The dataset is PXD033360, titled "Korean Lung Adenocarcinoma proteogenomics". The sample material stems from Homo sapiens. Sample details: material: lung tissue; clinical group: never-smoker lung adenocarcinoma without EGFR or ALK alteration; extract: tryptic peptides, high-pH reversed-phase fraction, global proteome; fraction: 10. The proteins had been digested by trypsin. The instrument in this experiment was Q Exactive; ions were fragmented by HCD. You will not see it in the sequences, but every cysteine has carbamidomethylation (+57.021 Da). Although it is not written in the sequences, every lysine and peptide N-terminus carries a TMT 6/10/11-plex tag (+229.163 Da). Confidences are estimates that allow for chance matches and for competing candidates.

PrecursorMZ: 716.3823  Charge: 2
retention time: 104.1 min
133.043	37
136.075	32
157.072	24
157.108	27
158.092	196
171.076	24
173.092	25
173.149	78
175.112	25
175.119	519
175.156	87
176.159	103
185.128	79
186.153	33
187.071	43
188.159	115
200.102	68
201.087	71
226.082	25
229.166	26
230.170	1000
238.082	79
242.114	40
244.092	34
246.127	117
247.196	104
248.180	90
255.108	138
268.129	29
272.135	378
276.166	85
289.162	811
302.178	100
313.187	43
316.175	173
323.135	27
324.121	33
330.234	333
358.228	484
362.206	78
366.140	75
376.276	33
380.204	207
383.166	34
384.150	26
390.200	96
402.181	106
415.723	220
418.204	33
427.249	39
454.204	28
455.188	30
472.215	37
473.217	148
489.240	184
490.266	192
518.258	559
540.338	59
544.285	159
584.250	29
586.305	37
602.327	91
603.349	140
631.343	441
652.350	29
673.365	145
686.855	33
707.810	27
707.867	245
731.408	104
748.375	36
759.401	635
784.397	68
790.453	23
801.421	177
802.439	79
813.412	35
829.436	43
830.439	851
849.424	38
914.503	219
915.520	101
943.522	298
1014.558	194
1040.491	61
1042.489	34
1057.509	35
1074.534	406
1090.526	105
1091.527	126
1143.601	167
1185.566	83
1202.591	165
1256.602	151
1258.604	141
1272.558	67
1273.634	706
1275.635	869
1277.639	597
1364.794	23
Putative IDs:
  QCIQAIAENR	almost certain, 99%
Modifications: only the fixed ones
Chemical formula: C56[13C]4H103N18[15N]O19S
Theoretical neutral mass: 1430.7503 Da
Precursor error: -0.2 ppm
Bond coverage: 9 of 9
Species: Homo sapiens
Precursor neutral mass: 1430.750 Da
Termini: one end was not made by the enzyme
Peak identities: [(133.043, "imm. C(cam)"), (157.108, "y1-18"), (158.092, "y1-17"), (173.092, "int. AE-28"), (175.119, "y1"), (185.128, "int. AI"), (200.102, "int. QA"), (201.087, "int. AE"), (226.082, "int. EN-18"), (230.170, "whole tag"), (244.092, "int. EN"), (272.135, "y2-17"), (289.162, "y2"), (313.187, "int. IQA"), (330.234, "a1"), (358.228, "b1"), (402.181, "int. CIQ"), (418.204, "y3"), (472.215, "y4-17"), (473.217, "int. CIQA"), (489.240, "y4"), (490.266, "a2"), (518.258, "b2"), (602.327, "y5"), (603.349, "a3"), (631.343, "b3"), (673.365, "y6"), (707.867, "parent-17^2"), (731.408, "a4"), (759.401, "b4"), (784.397, "y7-17"), (801.421, "y7"), (802.439, "a5"), (813.412, "b5-17"), (830.439, "b5"), (914.503, "y8"), (943.522, "b6"), (1014.558, "b7"), (1057.509, "y9-17"), (1074.534, "y9"), (1143.601, "b8")]